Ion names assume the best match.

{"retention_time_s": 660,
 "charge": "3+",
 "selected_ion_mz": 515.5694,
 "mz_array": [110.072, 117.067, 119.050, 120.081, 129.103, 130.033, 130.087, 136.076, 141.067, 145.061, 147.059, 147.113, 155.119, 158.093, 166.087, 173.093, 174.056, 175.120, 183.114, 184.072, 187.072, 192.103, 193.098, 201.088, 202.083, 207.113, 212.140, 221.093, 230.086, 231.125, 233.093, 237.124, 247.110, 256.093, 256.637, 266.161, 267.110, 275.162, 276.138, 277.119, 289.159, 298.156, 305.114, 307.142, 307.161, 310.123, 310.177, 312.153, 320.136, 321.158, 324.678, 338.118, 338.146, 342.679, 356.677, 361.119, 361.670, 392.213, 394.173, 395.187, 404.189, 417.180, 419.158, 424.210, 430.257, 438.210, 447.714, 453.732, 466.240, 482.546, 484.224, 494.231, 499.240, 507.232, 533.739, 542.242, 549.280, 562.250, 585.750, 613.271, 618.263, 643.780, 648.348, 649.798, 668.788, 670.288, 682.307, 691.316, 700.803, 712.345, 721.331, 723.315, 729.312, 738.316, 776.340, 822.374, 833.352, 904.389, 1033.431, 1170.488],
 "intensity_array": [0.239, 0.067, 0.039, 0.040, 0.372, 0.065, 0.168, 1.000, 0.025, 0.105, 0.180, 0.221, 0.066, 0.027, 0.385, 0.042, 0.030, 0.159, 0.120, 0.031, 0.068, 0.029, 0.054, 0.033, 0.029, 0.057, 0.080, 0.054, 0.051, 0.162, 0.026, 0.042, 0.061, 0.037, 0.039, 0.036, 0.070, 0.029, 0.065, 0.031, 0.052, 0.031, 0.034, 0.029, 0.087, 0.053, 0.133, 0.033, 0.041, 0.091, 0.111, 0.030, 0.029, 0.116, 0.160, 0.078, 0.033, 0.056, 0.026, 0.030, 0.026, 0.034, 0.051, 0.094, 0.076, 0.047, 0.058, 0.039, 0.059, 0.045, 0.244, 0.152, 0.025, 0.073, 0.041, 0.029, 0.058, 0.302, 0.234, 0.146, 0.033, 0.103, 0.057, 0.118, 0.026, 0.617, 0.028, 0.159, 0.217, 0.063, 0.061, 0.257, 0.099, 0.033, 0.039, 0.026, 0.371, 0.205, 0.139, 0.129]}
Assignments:
110.072  H immonium
129.103  y1-H2O+
130.087  y1-NH3+
136.076  Y immonium
147.113  y1+
173.093  internal EA-CO
183.114  b2-CH4SO+
187.072  internal GE
193.098  internal YG-CO
201.088  internal EA
221.093  internal YG
247.110  b2+
256.637  b4++
266.161  internal KH
267.110  internal HE
276.138  internal M[Oxidation]K
310.123  internal C[Propionamide]Y-CO
310.177  y2+
312.153  b5-H2O++
320.136  internal HEA-H2O
321.158  b5++
338.118  internal C[Propionamide]Y
338.146  internal HEA
356.677  b6++
361.119  internal GEC[Propionamide]
417.180  y6++
438.210  b7++
466.240  internal KHEA
482.546  y11+++
484.224  y3+
542.242  internal M[Oxidation]KHE
585.750  y9++
613.271  y4+
618.263  b10++
648.348  b6-CH4SO+
649.798  y10++
670.288  y5+
691.316  y11-CH4SO++
712.345  b6+
723.315  y11++
833.352  y6+
904.389  y7+
1033.431  y8+
1170.488  y9+
Likeliest peptide: VM[Oxidation]KHEAYGEC[Propionamide]YK
Confidence: 0.90
Modifications: oxidation on M2 and propionamide on C10; Theoretical neutral mass: 1543.6799 Da; Matched intensity: 61%; Cleavages seen: 11 of 11; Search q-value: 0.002; Protein match: Collagen alpha-2(VI) chain (COL6A2, P12110); Residues: 237-248; Neutral mass: 1543.686 Da

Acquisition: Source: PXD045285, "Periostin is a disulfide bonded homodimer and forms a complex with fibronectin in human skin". In terms of species, the sample is from Homo sapiens. Conditions of this sample: material: pulmonary fibroblasts; fraction: gel band 7; extract: silver-stained gel band, in-gel tryptic digest. Enzyme: trypsin. MS/MS on Orbitrap Eclipse, fragmentation by HCD.